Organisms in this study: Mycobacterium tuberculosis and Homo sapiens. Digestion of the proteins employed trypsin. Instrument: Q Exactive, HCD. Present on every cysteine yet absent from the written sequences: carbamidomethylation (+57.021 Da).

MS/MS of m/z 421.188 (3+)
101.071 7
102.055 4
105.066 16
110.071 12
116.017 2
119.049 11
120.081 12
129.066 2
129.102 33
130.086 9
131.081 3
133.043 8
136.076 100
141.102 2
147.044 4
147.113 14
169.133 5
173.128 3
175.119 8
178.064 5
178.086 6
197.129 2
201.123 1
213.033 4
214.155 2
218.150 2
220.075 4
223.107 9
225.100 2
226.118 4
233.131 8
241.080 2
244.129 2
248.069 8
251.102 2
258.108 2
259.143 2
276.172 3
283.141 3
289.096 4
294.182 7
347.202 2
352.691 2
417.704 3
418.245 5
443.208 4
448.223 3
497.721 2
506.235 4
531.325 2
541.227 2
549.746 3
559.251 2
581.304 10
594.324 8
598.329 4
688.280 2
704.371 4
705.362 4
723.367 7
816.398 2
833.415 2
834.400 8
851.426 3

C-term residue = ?
Lysine (K)

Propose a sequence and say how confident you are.
YSCQEGDKFK
Probability correct: 0.99

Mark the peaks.
Imm-Q at 101.071, Imm-E at 102.055, Imm-F at 120.081, y1-H2O at 129.102, y1-NH3 at 130.086, Imm-C(cam) at 133.043, Imm-Y at 136.076, y1 at 147.113, internal-SC-CO at 220.075, a2 at 223.107, internal-DK at 244.129, internal-SC at 248.069, b2 at 251.102, internal-QE at 258.108, y2-H2O at 276.172, internal-CQ at 289.096, y2 at 294.182, y7-NH3^2 at 417.704, y8-NH3^2 at 497.721, y8^2 at 506.235, y9^2 at 549.746, y5 at 594.324, y6-H2O at 705.362, y6 at 723.367, y7-H2O at 833.415, y7-NH3 at 834.400, y7 at 851.426

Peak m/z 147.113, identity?
The peak at m/z 147.113 is the ion y1, which here means the last residue (K), charge 1+.

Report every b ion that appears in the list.
b2.

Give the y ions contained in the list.
y1, y2, y5, y6, y7, y8 and y9.

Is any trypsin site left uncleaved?
1 found, after K8.